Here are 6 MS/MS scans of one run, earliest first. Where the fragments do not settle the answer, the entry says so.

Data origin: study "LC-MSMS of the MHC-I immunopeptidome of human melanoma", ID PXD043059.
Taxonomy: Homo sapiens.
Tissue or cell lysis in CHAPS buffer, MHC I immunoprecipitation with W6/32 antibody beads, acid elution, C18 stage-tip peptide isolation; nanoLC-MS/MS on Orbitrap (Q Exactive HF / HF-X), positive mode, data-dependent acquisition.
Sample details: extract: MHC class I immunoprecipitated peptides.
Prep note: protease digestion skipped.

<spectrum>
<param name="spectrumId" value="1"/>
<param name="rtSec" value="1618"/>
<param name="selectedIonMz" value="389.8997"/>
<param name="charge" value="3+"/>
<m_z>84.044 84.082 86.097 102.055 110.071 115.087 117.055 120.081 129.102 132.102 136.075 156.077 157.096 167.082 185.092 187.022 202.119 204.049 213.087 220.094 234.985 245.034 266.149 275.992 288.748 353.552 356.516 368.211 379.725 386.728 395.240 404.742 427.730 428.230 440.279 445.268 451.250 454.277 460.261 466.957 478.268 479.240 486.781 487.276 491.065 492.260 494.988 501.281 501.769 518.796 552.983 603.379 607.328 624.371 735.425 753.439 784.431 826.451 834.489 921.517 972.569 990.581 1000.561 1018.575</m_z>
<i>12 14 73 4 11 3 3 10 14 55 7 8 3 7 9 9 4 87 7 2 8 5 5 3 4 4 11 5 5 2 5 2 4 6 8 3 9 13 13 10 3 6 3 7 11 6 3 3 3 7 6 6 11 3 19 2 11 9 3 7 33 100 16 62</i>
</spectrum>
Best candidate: no reliable match
Observed mass: 1166.677 Da

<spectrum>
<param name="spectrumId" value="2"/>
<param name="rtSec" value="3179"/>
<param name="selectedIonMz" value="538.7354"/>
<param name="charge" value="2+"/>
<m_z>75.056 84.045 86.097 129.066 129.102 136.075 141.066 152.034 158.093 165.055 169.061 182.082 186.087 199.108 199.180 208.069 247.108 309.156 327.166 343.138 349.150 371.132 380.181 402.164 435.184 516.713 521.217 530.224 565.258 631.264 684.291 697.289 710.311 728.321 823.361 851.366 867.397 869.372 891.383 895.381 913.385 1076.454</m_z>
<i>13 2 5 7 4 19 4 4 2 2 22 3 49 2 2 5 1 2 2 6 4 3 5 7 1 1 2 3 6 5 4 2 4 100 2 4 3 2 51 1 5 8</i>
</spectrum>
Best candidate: no reliable match
Observed mass: 1075.456 Da

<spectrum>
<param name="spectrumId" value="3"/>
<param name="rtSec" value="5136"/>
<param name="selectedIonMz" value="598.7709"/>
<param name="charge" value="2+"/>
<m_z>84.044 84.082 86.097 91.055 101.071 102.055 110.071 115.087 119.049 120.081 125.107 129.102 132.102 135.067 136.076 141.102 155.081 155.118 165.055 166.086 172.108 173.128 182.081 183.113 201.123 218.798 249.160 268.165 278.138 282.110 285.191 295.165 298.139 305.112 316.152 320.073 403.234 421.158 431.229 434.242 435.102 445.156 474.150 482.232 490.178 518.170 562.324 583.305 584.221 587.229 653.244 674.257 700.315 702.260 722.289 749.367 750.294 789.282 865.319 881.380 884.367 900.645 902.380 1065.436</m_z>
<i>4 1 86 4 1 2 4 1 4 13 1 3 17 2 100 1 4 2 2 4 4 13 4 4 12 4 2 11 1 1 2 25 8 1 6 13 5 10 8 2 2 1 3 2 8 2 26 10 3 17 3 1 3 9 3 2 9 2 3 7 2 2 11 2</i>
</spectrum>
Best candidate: unknown
Observed mass: 1195.527 Da

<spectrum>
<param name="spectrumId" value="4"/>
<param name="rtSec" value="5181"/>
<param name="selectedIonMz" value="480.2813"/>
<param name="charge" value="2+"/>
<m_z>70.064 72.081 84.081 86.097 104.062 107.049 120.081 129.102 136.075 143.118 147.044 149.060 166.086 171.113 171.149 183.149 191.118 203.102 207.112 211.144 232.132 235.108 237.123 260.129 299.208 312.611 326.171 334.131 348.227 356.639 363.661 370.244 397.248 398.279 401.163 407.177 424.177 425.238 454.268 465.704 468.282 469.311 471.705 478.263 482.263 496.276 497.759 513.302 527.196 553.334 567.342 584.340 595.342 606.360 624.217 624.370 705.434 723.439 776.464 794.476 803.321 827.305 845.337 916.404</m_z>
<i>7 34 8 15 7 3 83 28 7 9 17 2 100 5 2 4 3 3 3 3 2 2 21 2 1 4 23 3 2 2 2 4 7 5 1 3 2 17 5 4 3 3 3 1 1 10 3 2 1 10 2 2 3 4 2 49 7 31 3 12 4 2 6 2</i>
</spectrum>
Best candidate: GLKPLDVAF
How sure: probable, 85%
Other contenders: anything else - outside chance, 15%
Molecular formula: C46H74N10O12 | Mass error: -0.8 ppm | Organism: Homo sapiens | Observed mass: 958.548 Da
Assigned peaks:
* 70.064 = immonium P
* 72.081 = immonium V
* 84.081 = immonium K-17
* 86.097 = immonium L/I
* 120.081 = immonium F
* 143.118 = a2
* 166.086 = y1
* 171.113 = b2
* 183.149 = int(PL-28)
* 211.144 = int(PL)
* 237.123 = y2
* 299.208 = b3
* 326.171 = int(PLD)
* 425.238 = int(PLDV)
* 454.268 = int(KPLD)
* 496.276 = int(PLDVA)
* 606.360 = b6-18
* 624.370 = b6
* 705.434 = b7-18
* 723.439 = b7
* 776.464 = b8-18
* 794.476 = b8

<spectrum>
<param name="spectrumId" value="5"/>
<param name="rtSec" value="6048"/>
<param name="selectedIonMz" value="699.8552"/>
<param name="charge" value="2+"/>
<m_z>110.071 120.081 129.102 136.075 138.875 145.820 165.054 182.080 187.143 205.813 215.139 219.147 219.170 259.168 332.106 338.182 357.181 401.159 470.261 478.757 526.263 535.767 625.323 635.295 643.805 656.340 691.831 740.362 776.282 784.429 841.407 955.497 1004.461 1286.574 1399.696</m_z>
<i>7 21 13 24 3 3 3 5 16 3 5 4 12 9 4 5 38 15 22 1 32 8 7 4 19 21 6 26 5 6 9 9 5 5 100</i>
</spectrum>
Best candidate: not identified
Observed mass: 1397.696 Da

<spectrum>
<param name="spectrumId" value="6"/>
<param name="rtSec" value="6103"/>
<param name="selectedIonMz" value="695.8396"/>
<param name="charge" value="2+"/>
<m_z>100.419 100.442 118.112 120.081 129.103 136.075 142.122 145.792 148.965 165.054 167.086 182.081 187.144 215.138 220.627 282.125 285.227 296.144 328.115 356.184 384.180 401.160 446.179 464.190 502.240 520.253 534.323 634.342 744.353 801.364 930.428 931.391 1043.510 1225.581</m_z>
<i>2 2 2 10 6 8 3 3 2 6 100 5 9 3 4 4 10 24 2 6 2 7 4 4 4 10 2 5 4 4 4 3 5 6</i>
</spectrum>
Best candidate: unknown
Observed mass: 1389.665 Da